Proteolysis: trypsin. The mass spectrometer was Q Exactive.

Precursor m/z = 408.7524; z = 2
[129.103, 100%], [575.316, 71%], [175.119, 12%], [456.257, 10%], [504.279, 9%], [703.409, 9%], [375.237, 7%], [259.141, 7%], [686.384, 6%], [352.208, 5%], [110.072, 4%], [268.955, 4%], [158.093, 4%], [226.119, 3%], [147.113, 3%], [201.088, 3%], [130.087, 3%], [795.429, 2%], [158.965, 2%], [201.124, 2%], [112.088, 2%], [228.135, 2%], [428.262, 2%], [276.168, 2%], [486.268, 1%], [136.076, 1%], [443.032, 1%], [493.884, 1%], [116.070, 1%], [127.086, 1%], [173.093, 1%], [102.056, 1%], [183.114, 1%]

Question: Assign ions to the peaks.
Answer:
102.056 → imm E
112.088 → imm R-NH3
158.093 → y1-NH3
173.093 → int AE-CO
175.119 → y1
183.114 → int VT-H2O
201.088 → int AE
201.124 → int VT
259.141 → y2-NH3
276.168 → y2
352.208 → y6^2
375.237 → y3
486.268 → y4-H2O
504.279 → y4
575.316 → y5
686.384 → y6-NH3
703.409 → y6

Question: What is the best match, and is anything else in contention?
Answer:
1. LKAEVTR (prob. 0.99)

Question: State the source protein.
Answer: Uncharacterized protein (HMPREF9195_00429, A0AA87NTM1, Treponema medium), residues 812 to 818.

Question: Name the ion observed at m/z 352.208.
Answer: What appears at m/z 352.208 is y6^2, namely the last 6 residues (KAEVTR), charge 2+.